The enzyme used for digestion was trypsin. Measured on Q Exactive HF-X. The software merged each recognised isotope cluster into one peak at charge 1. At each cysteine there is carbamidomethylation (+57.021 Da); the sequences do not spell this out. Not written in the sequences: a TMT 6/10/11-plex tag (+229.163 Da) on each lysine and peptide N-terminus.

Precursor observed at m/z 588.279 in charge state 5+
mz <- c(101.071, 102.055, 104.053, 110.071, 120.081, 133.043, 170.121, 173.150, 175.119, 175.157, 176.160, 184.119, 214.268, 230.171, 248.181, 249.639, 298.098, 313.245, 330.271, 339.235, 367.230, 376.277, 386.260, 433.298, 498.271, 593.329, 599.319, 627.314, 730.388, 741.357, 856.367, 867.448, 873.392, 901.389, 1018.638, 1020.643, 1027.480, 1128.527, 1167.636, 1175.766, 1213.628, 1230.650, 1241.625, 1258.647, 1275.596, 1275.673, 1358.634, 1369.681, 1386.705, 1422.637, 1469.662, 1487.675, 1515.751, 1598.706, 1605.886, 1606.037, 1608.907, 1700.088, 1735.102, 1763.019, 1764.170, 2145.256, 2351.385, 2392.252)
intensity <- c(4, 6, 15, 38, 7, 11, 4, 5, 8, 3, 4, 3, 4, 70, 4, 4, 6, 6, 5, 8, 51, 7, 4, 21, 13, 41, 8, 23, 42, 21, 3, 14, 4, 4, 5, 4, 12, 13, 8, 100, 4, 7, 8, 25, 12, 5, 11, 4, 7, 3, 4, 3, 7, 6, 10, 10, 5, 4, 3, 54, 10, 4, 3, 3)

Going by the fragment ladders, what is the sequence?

A neutral mass of 2936.359 Da follows from the precursor at m/z 588.279 with charge 5+.

We read the y series from the C-terminus, starting from water plus a proton (19.018):
y1 376.277: +357.259 = K(+229.16)
y2 433.298: +57.021 = G
y3 593.329: +160.031 = C(+57.02)
y4 730.388: +137.059 = H
y5 867.448: +137.060 = H
y6 1027.480: +160.032 = C(+57.02)
y7 1128.527: +101.047 = T
y8 1275.596: +147.069 = F
y9 1422.637: +147.041 = M(+15.99)
Mass difference, last y ion to MH+: 1514.73 = residues not identified by this step

Starting from a proton (1.007), the b series reads from the N-terminus:
b1 367.230: +366.223 = H with the terminal +229.16
b2 498.271: +131.041 = M
b3 627.314: +129.043 = E
b4 741.357: +114.043 = N
b5 901.389: +160.032 = C(+57.02)
b6 1258.647: +357.258 = K(+229.16)
b7 1386.705: +128.058 = Q
b8 1515.751: +129.046 = E

We match the spectrum to HMENCKQEM[Oxidation]FTCHHCGK, calculated mass 2936.358 Da.

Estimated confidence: very strong, 99%
Peaks accounted for:
  230.171 whole tag
  367.230 b1
  730.388 y4
  593.329 y3
  110.071 immonium H
  1258.647 b6
  627.314 b3
  741.357 b4
  433.298 y2
  104.053 immonium M
  867.448 y5
  1128.527 y7
  498.271 b2
  1275.596 y8
  1027.480 y6
  133.043 immonium C(cam)
  1358.634 y9-CH4SO
  1241.625 b6-NH3
  339.235 a1
  599.319 a3
  1386.705 b7
  1230.650 a6
  1515.751 b8
  376.277 y1
  120.081 immonium F
  102.055 immonium E
  298.098 int. CH
  101.071 immonium Q
  1369.681 b7-NH3
  901.389 b5
  249.639 b2 2+
  873.392 a5
  1487.675 y10-CH4SO
  1422.637 y9
  184.119 b1 2+